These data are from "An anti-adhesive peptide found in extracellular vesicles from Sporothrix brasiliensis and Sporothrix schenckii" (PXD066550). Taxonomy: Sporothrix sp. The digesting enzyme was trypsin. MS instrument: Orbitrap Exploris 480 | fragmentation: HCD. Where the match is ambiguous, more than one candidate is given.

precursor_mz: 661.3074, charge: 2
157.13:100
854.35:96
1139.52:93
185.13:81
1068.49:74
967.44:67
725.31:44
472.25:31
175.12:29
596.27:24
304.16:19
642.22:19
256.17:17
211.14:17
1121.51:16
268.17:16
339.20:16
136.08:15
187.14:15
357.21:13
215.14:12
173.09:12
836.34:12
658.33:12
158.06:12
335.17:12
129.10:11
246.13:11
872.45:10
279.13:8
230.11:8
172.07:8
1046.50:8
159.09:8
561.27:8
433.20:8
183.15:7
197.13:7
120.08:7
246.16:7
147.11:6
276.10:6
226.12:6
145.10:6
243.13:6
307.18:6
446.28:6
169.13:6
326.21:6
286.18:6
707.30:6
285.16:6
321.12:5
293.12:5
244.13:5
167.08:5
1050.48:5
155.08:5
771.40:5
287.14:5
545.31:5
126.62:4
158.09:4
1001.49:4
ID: (+43.01)-NYETIADPEAR
Match confidence: 20%
Not ruled out: (+43.01)-NYETLADPEAR, probability 20%; none of these, probability 60%
These differ only by I and L, which have the same mass.
Measured neutral mass: 1320.600 Da
Peaks accounted for (first sequence):
* 136.08 = immonium Y
* 158.06 = b(1)
* 158.09 = y(1)-NH3
* 175.12 = y(1)
* 246.16 = y(2)
* 321.12 = b(2)
* 472.25 = y(4)
* 771.40 = y(7)
* 872.45 = y(8)
* 1001.49 = y(9)